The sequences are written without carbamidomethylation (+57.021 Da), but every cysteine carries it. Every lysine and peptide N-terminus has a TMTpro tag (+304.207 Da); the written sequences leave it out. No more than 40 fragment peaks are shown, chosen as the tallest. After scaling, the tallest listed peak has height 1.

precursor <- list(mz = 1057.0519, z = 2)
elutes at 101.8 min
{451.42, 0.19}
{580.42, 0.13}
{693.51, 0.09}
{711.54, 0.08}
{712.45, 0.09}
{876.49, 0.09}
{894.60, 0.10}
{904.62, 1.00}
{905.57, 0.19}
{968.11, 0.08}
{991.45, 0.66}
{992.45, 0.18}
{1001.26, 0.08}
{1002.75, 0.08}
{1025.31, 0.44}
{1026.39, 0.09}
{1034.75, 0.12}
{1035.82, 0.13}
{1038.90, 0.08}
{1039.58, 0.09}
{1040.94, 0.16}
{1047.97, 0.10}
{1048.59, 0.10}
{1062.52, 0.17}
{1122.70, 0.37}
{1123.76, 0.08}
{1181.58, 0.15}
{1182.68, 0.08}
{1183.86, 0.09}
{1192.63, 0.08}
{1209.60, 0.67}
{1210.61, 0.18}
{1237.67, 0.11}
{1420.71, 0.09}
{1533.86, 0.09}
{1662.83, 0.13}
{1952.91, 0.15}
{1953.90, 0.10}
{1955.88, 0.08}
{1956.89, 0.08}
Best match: TYCFDAFPNIEK
Confidence: near certain, 99%
Other possibilities: n/a
Modified residues: only the fixed ones
Molecular formula: C85[13C]14H147N17[15N]4O27S
Error: +2.1 ppm
Share of listed intensity explained: 69%
Backbone bonds with an ion: 7 of 11
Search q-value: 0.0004
Protein's organism: Rattus norvegicus
Stretches of unproven order: T1-F4, P8-N9
Annotation:
y1: 451.42
y2: 580.42
y3: 693.51
y5: 904.62
y7: 1122.70
y8: 1237.67
b4: 876.49
b5: 991.45
b6: 1062.52
b7: 1209.60
b9: 1420.71
b10: 1533.86
b11: 1662.83
b3-18: 711.54
b7-17: 1192.63
a7: 1181.58
p-18^2: 1047.97
y5+i: 905.57
b5+i: 992.45
y7+i: 1123.76
b7+i: 1210.61

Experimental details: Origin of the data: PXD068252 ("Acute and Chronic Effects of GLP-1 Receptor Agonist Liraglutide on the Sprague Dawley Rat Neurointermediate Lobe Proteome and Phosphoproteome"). Source species: Rattus norvegicus. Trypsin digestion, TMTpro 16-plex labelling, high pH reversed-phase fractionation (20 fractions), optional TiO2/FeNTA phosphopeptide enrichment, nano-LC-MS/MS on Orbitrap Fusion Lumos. Digest: trypsin. Which instrument and fragmentation? Orbitrap Fusion Lumos and CID. Expect fragment mass errors of up to 0.5 m/z.